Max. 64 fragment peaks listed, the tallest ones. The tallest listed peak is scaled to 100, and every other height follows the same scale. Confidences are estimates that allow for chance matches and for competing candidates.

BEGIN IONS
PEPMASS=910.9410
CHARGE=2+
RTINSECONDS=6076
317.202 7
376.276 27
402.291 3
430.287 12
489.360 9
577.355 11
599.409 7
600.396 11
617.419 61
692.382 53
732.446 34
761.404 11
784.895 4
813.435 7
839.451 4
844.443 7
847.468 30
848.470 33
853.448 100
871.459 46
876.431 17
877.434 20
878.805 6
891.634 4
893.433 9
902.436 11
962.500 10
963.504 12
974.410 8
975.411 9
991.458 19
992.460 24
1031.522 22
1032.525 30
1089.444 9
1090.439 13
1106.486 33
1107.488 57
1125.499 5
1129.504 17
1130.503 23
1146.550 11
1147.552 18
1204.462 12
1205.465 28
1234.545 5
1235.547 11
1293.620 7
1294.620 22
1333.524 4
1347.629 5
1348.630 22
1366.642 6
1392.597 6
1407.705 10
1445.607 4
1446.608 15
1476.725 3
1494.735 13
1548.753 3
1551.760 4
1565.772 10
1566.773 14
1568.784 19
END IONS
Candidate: [TMT6plex]-SLFDS[Phospho]DDDQIK[TMT6plex]
ID confidence: 99%
Theoretical neutral mass: 1819.8647 Da; Matched intensity: 49%; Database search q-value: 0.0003; Protein: Uncharacterized protein (PF3D7_1224700, Q8I5H0); Location: 1002-1012; Protein's organism: Plasmodium falciparum
Marked peaks: {"b1": 317.20, "y1": 376.28, "a2": 402.29, "b2": 430.29, "y2": 489.36, "b3": 577.36, "y3-H2O": 599.41, "y3-NH3": 600.40, "y3": 617.42, "b4": 692.38, "y4": 732.45, "b5-H3PO4": 761.40, "y5": 847.47, "y5 isotope": 848.47, "b6-H3PO4": 876.43, "y6": 962.50, "y6 isotope": 963.50, "b6": 974.41, "b6 isotope": 975.41, "b7-H3PO4": 991.46, "y7-H3PO4": 1031.52, "b7": 1089.44, "b8-H3PO4": 1106.49, "y7": 1129.50, "y7 isotope": 1130.50, "y8-H3PO4": 1146.55, "b8": 1204.46, "b9-H3PO4": 1234.55, "y9-H3PO4": 1293.62, "b10-H3PO4": 1347.63, "b10": 1445.61}

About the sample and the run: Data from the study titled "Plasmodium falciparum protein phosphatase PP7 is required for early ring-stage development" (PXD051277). Derived from Plasmodium falciparum 3D7. The sample: strain: 3D7 DiCre PP7-HA:loxP; material: schizonts (saponin-lysed parasite pellet); medium: RPMI 1640 with Albumax II in human erythrocytes; extract: SMOAC phosphopeptide enrichment, basic reversed-phase fractionation; tmt channels: vehicle (DMSO) vs rapamycin-induced PP7 disruption, 5 each; fraction: fraction 4. Digestion: trypsin. Fragmentation by CID; spectra measured on Orbitrap Eclipse.